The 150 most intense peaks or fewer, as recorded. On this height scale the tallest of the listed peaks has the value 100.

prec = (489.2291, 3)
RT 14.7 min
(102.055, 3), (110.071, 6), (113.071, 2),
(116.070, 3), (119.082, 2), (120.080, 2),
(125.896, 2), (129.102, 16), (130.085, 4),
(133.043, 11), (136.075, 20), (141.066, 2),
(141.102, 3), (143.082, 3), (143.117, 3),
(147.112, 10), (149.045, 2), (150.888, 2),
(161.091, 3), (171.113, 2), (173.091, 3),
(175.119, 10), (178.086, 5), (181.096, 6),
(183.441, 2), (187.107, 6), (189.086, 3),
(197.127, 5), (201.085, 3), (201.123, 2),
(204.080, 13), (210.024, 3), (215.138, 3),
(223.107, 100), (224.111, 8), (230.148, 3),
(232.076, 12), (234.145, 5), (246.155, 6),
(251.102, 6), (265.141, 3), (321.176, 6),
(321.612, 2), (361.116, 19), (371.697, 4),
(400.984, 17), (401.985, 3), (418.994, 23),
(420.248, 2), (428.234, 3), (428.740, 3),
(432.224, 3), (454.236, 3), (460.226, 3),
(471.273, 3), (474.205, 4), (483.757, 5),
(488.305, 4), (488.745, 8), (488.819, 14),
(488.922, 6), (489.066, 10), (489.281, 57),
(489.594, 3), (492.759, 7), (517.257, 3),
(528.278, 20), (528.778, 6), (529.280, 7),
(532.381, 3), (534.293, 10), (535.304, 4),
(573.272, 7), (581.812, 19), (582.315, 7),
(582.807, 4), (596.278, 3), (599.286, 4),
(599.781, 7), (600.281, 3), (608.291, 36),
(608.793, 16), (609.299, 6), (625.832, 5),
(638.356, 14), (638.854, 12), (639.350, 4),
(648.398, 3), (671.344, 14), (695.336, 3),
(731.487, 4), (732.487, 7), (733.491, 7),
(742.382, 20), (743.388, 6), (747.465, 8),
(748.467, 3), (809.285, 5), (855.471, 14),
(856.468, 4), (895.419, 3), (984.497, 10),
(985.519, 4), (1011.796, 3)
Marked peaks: no assignments
Best candidate: unidentified
Neutral mass: 1464.665 Da

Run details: Biological source: Homo sapiens. Conditions of this sample: material: sperm; extract: acid-extracted protamines, gel bands of protamine 1 and 2. Peptides were produced with trypsin as the protease. Instrument = Orbitrap Fusion Lumos.